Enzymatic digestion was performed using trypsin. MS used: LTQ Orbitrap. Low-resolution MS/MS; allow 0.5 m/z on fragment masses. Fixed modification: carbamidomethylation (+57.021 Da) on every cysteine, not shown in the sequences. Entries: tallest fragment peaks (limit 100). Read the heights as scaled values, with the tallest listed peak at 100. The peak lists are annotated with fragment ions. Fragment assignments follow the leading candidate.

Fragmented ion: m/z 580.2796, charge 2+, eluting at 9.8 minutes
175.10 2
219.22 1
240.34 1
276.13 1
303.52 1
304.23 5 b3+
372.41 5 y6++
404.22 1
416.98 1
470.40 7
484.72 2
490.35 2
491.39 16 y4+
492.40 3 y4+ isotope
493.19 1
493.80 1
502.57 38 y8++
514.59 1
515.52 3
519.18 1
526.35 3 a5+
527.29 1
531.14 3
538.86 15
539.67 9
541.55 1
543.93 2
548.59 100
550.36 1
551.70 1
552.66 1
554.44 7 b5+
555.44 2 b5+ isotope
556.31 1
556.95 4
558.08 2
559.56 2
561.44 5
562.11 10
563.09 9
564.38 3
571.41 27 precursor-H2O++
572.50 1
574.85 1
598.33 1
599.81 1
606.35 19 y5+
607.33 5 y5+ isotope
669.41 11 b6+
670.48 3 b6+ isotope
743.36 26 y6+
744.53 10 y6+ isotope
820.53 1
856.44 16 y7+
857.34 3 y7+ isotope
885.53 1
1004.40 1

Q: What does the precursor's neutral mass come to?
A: From (m/z − 1.00728) × 2 we get 1158.545 Da.

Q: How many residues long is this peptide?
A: Residue count: 10.

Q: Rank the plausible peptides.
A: GVM(ox)IHDSQTR (0.99)

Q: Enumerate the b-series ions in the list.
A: b3, b5 and b6.